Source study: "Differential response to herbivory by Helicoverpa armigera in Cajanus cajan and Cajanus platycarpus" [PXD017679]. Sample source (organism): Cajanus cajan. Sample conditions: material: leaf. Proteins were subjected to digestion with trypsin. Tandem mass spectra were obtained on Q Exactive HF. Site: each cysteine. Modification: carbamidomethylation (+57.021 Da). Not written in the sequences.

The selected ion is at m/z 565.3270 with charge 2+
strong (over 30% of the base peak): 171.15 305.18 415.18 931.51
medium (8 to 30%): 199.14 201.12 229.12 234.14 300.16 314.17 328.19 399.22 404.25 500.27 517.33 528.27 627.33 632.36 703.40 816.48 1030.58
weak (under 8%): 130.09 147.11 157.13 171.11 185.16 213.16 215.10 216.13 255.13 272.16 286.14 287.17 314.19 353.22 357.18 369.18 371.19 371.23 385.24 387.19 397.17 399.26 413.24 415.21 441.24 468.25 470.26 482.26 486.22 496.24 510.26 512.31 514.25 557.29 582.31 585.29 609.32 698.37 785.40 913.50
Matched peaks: 147.11 = y1, 234.14 = y2, 305.18 = y3, 404.25 = y4, 517.33 = y5, 632.36 = y6, 703.40 = y7, 816.48 = y8, 931.51 = y9, 1030.58 = y10, 199.14 = b2, 314.17 = b3, 130.09 = y1-NH3, 216.13 = y2-H2O, 287.17 = y3-H2O, 913.50 = y9-H2O, 171.15 = a2, 171.11 = VA internal, 185.16 = IV-CO internal, 201.12 = DL-CO internal, 213.16 = IV internal, 215.10 = VD internal, 229.12 = DL internal, 300.16 = DLA internal, 328.19 = VDL internal, 371.23 = IVAS internal, 399.22 = VDLA internal, 413.24 = LADI internal, 415.18 = DLAD internal
Call: VVDLADIVASK
Conf.: very strong, 99%
Alternatives: none
Modifications: none; Chemical formula: C50H88N12O17; Calculated monoisotopic mass: 1128.6390 Da; Precursor mass error: +0.4 ppm; Bond coverage: 10 of 10; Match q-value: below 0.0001; Observed mass: 1128.639 Da; Order not fixed by the main ion series: none